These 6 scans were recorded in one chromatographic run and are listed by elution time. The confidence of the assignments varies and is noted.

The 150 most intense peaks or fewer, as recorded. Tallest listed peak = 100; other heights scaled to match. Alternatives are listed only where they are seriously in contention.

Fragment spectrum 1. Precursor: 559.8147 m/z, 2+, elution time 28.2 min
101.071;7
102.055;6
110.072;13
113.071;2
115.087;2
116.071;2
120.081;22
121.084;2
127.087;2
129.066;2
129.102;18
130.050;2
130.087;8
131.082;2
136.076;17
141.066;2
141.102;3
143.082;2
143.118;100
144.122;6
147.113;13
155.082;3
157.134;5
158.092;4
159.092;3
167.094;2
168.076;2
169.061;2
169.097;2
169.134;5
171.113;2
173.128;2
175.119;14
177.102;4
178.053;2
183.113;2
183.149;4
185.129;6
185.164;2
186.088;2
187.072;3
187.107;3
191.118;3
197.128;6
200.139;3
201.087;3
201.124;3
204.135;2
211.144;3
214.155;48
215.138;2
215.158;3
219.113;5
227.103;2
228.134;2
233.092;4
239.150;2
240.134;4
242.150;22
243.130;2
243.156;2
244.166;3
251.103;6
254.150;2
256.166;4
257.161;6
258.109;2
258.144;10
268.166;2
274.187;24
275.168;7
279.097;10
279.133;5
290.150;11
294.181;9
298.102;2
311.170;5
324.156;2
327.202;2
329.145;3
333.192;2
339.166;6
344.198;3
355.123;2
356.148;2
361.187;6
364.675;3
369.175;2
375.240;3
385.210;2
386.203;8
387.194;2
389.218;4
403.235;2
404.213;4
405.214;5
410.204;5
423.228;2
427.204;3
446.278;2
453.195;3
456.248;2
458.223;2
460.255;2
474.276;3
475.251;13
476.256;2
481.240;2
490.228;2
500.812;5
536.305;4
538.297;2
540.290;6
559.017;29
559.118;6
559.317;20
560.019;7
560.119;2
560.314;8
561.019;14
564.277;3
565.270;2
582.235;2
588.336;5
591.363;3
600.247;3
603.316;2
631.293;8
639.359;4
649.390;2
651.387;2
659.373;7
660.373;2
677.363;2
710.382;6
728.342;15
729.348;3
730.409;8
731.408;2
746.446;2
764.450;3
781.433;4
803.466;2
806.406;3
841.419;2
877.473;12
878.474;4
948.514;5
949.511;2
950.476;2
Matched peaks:
147.113,y1+
275.168,y2+
404.213,y3+
475.251,y4+
588.336,y5+
659.373,y6+
730.409,y7+
877.473,y8+
948.514,y9+
171.113,b1+
242.150,b2+
389.218,b3+
460.255,b4+
129.102,y1-H2O+
130.087,y1-NH3+
257.161,y2-H2O+
258.144,y2-NH3+
386.203,y3-H2O+
458.223,y4-NH3+
143.118,a1+
214.155,a2+
115.087,int. AA-CO
143.082,int. AA
157.134,int. AI-CO
185.129,int. AI
191.118,int. AF-CO
201.087,int. AE
219.113,int. AF
256.166,int. AAI
258.109,int. EQ
290.150,int. AFA
327.202,int. AAIA
329.145,int. AEQ
361.187,int. AFAA
385.210,int. AIAE
403.235,int. FAAI
101.071,immonium Q
102.055,immonium E
120.081,immonium F
121.084,immonium F 13C
144.122,a1+ 13C
215.158,a2+ 13C
243.156,b2+ 13C
476.256,y4+ 13C
660.373,y6+ 13C
731.408,y7+ 13C
878.474,y8+ 13C
949.511,y9+ 13C
Call: (cam)-LAFAAIAEQK, 85%
Modified residues: carbamidomethylation on the N-terminus
Chemical formula: C51H83N13O15
Bonds covered: 9 of 9

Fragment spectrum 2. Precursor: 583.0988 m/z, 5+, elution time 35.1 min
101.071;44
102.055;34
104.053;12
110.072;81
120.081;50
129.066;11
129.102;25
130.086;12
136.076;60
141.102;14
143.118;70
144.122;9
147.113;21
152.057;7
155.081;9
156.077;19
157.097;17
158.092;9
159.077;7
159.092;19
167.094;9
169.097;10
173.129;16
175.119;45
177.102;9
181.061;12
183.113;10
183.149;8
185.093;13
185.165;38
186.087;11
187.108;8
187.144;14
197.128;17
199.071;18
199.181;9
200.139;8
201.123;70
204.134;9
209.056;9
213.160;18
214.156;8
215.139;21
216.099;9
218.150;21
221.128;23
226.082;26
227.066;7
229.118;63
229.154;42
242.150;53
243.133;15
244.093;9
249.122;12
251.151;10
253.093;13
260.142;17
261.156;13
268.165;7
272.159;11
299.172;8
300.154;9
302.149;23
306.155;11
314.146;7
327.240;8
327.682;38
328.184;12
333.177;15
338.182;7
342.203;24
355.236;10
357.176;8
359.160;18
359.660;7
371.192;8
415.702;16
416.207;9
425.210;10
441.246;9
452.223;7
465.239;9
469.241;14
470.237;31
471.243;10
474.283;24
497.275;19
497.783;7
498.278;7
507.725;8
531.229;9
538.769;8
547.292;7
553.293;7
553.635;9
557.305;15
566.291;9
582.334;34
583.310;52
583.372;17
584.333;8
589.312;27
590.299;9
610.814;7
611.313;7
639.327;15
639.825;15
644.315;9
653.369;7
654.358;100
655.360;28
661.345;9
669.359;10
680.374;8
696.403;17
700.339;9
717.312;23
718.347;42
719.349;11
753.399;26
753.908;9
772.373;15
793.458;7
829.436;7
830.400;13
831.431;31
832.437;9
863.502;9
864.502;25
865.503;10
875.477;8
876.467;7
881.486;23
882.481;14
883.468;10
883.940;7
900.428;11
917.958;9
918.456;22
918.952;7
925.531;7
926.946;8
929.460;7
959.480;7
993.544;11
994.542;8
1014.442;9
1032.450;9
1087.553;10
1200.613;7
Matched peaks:
147.113,y1+
218.150,y2+
333.177,y3+
167.094,y3++
470.237,y4+
696.403,y6+
881.486,y8+
441.246,y8++
497.783,y9++
229.118,b2+
342.203,b3+
547.292,b10++
129.102,y1-H2O+
130.086,y1-NH3+
200.139,y2-H2O+
452.223,y4-H2O+
566.291,y5-NH3+
610.814,y11-H2O++
611.313,y11-NH3++
201.123,a2+
299.172,int. LGQ
355.236,int. QLI
471.243,int. IEDL
101.071,immonium Q
102.055,immonium E
110.072,immonium H
136.076,immonium Y
Call: VELVSPPPHHDTYSIEDLGQLIHDAK selected as M+1, 90%
Modified residues: none
Chemical formula: C130H200N34O42
Bonds covered: 10 of 25

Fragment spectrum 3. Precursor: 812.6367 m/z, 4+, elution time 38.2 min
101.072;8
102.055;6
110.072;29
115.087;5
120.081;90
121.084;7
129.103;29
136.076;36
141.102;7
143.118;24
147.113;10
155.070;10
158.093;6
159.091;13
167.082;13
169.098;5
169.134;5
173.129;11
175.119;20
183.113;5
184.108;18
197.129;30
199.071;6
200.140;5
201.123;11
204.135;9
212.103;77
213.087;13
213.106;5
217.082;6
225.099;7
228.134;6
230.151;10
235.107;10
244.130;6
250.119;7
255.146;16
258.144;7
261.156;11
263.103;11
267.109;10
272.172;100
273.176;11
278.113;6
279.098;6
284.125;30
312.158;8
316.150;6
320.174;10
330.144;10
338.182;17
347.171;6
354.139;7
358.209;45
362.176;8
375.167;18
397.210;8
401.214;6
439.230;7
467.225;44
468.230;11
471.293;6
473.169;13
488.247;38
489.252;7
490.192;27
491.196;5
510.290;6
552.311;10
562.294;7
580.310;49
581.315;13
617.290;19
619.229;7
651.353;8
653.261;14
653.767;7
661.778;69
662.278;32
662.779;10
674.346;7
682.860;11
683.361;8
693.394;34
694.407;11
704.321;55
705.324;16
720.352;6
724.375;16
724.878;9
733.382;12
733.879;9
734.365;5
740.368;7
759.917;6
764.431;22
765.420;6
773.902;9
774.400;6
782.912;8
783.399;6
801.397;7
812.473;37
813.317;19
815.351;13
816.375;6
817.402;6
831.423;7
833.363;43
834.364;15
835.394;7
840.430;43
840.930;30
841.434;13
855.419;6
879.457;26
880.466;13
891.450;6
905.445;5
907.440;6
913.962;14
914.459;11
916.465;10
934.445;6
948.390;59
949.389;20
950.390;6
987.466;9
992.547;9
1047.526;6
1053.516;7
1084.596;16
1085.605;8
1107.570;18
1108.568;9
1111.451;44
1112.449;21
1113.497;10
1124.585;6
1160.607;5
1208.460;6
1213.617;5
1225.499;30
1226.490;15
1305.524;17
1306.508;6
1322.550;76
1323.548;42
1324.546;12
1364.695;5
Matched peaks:
175.119,y1+
272.172,y2+
401.214,y3+
488.247,y4+
617.290,y5+
704.321,y6+
833.363,y7+
948.390,y8+
1111.451,y9+
1225.499,y10+
1322.550,y11+
661.778,y11++
338.182,b3+
467.225,b4+
580.310,b5+
693.394,b6+
764.431,b7+
879.457,b8+
992.547,b9+
1107.570,b10+
1364.695,b12+
682.860,b12++
733.382,b13++
782.912,b14++
840.430,b15++
913.962,b16++
158.093,y1-NH3+
255.146,y2-NH3+
815.351,y7-H2O+
1208.460,y10-NH3+
1305.524,y11-NH3+
653.261,y11-NH3++
320.174,b3-H2O+
562.294,b5-H2O+
674.346,b12-NH3++
724.375,b13-H2O++
773.902,b14-H2O++
831.423,b15-H2O++
439.230,a4+
552.311,a5+
169.134,int. VP-CO
173.129,int. TV-CO
183.113,int. TV-H2O
184.108,int. PN-CO
197.129,int. VP
199.071,int. ES-H2O
201.123,int. TV
212.103,int. PN
217.082,int. ES
225.099,int. AH(ox)
230.151,int. KE-CO
235.107,int. DF-CO
244.130,int. DK
250.119,int. NY-CO
258.144,int. KE
263.103,int. DF
278.113,int. NY
279.098,int. YD
316.150,int. TVD
354.139,int. AH(ox)E
375.167,int. PNY
490.192,int. PNYD
102.055,immonium E
110.072,immonium H
120.081,immonium F
136.076,immonium Y
121.084,immonium F 13C
213.106,int. PN 13C
273.176,y2+ 13C
468.230,b4+ 13C
489.252,y4+ 13C
491.196,int. PNYD 13C
581.315,b5+ 13C
653.767,y11-NH3++ 13C
662.278,y11++ 13C
662.779,y11++ 13C2
683.361,b12++ 13C
705.324,y6+ 13C
724.878,b13-H2O++ 13C
733.879,b13++ 13C
774.400,b14-H2O++ 13C
834.364,y7+ 13C
840.930,b15++ 13C
841.434,b15++ 13C2
880.466,b8+ 13C
914.459,b16++ 13C
949.389,y8+ 13C
950.390,y8+ 13C2
1108.568,b10+ 13C
1112.449,y9+ 13C
1323.548,y11+ 13C
1324.546,y11+ 13C2
Call: IAH(ox)ELLADLDKETVDFVPNYDESESEPR, 65%

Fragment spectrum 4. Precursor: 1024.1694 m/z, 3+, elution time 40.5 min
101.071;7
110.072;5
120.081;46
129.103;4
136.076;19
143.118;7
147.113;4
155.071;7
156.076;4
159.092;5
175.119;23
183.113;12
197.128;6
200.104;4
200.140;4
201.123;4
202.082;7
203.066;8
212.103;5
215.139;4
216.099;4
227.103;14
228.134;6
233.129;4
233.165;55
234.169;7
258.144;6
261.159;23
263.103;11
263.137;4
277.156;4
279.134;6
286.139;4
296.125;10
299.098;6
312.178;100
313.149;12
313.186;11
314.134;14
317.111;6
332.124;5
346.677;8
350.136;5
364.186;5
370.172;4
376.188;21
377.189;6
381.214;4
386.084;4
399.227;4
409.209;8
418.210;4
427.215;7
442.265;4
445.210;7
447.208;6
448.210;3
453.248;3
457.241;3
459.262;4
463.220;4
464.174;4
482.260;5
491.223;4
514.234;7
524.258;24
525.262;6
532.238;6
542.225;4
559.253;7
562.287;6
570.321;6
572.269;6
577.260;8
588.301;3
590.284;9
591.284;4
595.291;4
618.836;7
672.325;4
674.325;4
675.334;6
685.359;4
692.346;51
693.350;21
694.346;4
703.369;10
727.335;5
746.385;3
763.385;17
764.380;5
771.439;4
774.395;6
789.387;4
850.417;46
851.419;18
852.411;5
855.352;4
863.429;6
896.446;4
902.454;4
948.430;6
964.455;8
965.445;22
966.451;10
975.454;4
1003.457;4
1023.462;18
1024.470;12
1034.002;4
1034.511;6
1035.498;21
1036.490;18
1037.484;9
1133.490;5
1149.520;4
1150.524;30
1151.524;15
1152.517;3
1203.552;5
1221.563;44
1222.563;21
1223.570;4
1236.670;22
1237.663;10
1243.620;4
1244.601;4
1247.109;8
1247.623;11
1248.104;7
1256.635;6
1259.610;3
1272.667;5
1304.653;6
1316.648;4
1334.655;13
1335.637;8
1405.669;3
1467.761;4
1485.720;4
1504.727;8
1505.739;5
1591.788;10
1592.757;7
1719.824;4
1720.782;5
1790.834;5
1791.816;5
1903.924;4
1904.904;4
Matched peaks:
175.119,y1+
312.178,y2+
524.258,y4+
595.291,y5+
692.346,y6+
346.677,y6++
763.385,y7+
850.417,y8+
964.455,y9+
1035.498,y10+
1150.524,y11+
1221.563,y12+
1334.655,y13+
1504.727,y15+
1591.788,y16+
1719.824,y17+
1034.002,y20++
1247.109,y24++
261.159,b2+
376.188,b3+
463.220,b4+
577.260,b5+
674.325,b6+
1133.490,y11-NH3+
1203.552,y12-H2O+
1316.648,y13-H2O+
445.210,b4-H2O+
559.253,b5-H2O+
1149.520,b10-NH3+
233.165,a2+
183.113,int. SL-H2O
200.104,int. AQ
201.123,int. SL
202.082,int. SN
203.066,int. DS
212.103,int. NP
216.099,int. QS
227.103,int. PE
258.144,int. SGL
263.103,int. FD
277.156,int. LY
296.125,int. PES-H2O
299.098,int. DSN-H2O
313.186,int. LAQ
314.134,int. PES
317.111,int. DSN
332.124,int. FDS-H2O
350.136,int. FDS
364.186,int. SLY
370.172,int. NSAP
590.284,int. PESLY
703.369,int. PESLYL
101.071,immonium Q
110.072,immonium H
120.081,immonium F
136.076,immonium Y
234.169,a2+ 13C
377.189,b3+ 13C
525.262,y4+ 13C
591.284,int. PESLY 13C
675.334,b6+ 13C
693.350,y6+ 13C
851.419,y8+ 13C
1034.511,y20++ 13C
1151.524,y11+ 13C
1152.517,y11+ 13C2
1222.563,y12+ 13C
1223.570,y12+ 13C2
1505.739,y15+ 13C
Call: LFDSNPESLYLAQSGLIAN(deam)ANSAPAPDHR selected as M+1, 65%; or LFDSNPESLYLAQSGLIANAN(deam)SAPAPDHR selected as M+1, 25%

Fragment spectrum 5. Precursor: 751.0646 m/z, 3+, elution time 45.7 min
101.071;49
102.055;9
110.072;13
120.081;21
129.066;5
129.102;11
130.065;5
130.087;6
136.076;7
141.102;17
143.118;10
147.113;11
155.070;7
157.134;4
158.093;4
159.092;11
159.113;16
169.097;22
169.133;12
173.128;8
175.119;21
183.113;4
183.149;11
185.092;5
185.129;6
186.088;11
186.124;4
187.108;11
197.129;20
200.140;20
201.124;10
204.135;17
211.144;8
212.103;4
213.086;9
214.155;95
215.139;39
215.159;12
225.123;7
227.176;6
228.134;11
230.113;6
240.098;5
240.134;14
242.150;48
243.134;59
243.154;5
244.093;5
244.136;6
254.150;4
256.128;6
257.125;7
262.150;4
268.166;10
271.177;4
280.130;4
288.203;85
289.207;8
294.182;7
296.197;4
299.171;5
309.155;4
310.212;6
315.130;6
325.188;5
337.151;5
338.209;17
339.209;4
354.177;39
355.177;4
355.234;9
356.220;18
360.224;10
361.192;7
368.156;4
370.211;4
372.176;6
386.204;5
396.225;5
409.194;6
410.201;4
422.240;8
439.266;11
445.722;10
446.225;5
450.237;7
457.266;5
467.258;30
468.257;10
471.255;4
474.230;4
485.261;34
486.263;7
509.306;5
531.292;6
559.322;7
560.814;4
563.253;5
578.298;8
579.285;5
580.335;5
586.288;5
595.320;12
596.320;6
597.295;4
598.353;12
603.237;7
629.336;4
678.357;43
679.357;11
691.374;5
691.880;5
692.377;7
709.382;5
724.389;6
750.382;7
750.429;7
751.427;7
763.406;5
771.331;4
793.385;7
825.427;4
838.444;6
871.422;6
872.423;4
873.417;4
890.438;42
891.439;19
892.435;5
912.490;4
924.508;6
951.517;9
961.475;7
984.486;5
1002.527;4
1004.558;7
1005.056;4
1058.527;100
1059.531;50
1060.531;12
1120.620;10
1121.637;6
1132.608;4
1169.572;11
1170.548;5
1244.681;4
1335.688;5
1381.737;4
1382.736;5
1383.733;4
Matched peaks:
175.119,y1+
288.203,y2+
531.292,y5+
678.357,y6+
793.385,y7+
890.438,y8+
445.722,y8++
961.475,y9+
1058.527,y10+
243.134,b2+
356.220,b3+
485.261,b4+
951.517,b9+
158.093,y1-NH3+
271.177,y2-NH3+
386.204,y3-NH3+
873.417,y8-NH3+
225.123,b2-H2O+
338.209,b3-H2O+
580.335,b5-H2O+
102.055,a1+
215.139,a2+
457.266,a4+
129.066,int. GA
141.102,int. PA-CO
169.097,int. PA
183.149,int. IP-CO
185.092,int. PD-CO
186.088,int. AN
200.140,int. NI-CO
211.144,int. IP
213.086,int. PD
214.155,int. IQ-CO
227.176,int. IL
228.134,int. NI
240.134,int. PAA
242.150,int. IQ
244.093,int. GAD
257.125,int. AAN
299.171,int. ANI
354.177,int. PAAN
370.211,int. AANI
595.320,int. PAANIQ
101.071,immonium Q
120.081,immonium F
215.159,int. IQ-CO 13C
243.154,int. IQ 13C
244.136,b2+ 13C
289.207,y2+ 13C
339.209,b3-H2O+ 13C
355.177,int. PAAN 13C
446.225,y8++ 13C
486.263,b4+ 13C
596.320,int. PAANIQ 13C
679.357,y6+ 13C
891.439,y8+ 13C
892.435,y8+ 13C2
1059.531,y10+ 13C
1060.531,y10+ 13C2
Call: EILEIPAANIQPAPDFGADIR selected as M+1, 99%
Modified residues: none
Chemical formula: C101H160N26O32
Bonds covered: 12 of 20

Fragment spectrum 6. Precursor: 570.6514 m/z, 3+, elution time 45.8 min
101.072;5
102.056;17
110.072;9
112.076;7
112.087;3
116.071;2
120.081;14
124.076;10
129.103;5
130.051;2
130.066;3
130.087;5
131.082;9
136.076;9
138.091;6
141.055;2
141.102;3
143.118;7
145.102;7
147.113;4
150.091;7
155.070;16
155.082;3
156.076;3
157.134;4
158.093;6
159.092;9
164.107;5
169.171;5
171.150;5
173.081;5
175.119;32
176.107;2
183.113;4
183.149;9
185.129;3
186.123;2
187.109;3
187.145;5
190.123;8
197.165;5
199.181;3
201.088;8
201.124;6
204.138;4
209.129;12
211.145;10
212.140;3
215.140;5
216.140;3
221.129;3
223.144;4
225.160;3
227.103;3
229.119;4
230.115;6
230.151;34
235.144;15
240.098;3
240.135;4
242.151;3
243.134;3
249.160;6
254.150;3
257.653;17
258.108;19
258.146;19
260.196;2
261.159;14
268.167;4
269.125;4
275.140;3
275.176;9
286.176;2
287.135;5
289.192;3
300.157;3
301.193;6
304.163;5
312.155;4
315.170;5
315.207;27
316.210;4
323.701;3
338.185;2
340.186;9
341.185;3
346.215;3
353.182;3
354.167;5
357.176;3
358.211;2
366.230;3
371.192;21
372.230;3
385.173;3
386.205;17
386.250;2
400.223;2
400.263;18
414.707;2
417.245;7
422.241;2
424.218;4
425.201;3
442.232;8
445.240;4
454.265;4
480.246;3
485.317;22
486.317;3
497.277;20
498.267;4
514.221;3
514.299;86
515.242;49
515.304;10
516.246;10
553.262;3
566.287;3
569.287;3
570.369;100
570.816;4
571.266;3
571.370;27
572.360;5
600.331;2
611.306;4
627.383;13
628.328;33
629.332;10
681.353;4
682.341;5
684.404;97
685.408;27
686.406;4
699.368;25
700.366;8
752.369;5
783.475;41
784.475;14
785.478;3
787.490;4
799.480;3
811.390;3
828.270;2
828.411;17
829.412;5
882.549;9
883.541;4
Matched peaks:
175.119,y1+
304.163,y2+
417.245,y3+
209.129,y3++
514.299,y4+
257.653,y4++
627.383,y5+
684.404,y6+
783.475,y7+
882.549,y8+
258.146,b2+
386.205,b3+
515.242,b4+
628.328,b5+
699.368,b6+
828.411,b7+
158.093,y1-NH3+
287.135,y2-NH3+
400.223,y3-NH3+
497.277,y4-NH3+
240.135,b2-H2O+
611.306,b5-NH3+
681.353,b6-H2O+
682.341,b6-NH3+
811.390,b7-NH3+
131.082,a1+
230.151,a2+
358.211,a3+
157.134,int. LA-CO
183.149,int. IP-CO
185.129,int. LA
201.088,int. AE
201.124,int. EV-CO
211.145,int. IP
215.140,int. EL-CO
229.119,int. EV
230.115,int. QE-CO
240.098,int. QE-H2O
243.134,int. EL
258.108,int. QE
268.167,int. GIP
300.157,int. AEV
340.186,int. PLE
353.182,int. QEL-H2O
357.176,int. VQE
371.192,int. QEL
442.232,int. QELA
101.072,immonium Q
102.056,immonium E
112.087,immonium R-NH3
515.304,y4+ 13C
516.246,b4+ 13C
629.332,b5+ 13C
685.408,y6+ 13C
686.406,y6+ 13C2
700.366,b6+ 13C
784.475,y7+ 13C
785.478,y7+ 13C2
829.412,b7+ 13C
Call: (cam)-TVQELAEVVGIPLER, 70%

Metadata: Sampled organism(s): Methylomonas sp. Cell lysate proteins (100 µg) in TEAB reduced with DTT, alkylated with IAA, trypsin-digested, desalted on Oasis HLB; nanoLC on PepMap C18 50 cm, 130 min gradient; Q Exactive Plus positive mode, data-dependent top 12. Protein cleavage by trypsin. Fragmentation by HCD; spectra measured on Q Exactive Plus.